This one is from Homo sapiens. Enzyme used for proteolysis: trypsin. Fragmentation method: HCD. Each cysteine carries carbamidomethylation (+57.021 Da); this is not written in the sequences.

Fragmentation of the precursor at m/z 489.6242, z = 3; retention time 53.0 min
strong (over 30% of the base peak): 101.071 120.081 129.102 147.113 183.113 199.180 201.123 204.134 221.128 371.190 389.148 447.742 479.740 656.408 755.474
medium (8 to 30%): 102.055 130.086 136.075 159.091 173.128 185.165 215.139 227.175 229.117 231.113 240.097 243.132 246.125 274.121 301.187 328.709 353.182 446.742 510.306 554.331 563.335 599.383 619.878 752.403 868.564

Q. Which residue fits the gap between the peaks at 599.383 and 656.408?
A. A residue mass of 57.021, that of glycine (G), matches the observed gap of 57.025.

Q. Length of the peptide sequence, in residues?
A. Its length is 13 residues.

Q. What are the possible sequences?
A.
* EVLEQLVGPNKLK, 0.99

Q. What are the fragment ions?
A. immonium Q (101.071), a1 (102.055), y1-H2O (129.102), y1-NH3 (130.086), y1 (147.113), a2 (201.123), b2 (229.117), y6++ (328.709), int. LEQ-H2O (353.182), int. LEQ (371.190), y10-H2O++ (554.331), y10++ (563.335), y5 (599.383), y11++ (619.878), y6 (656.408), y7 (755.474), y8 (868.564)

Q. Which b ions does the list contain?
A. b2.

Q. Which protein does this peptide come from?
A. Protein AMN1 homolog (AMN1, Q8IY45), residues 239 to 251.

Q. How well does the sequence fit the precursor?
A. Against the calculated m/z of 489.6241, the error is +0.2 ppm.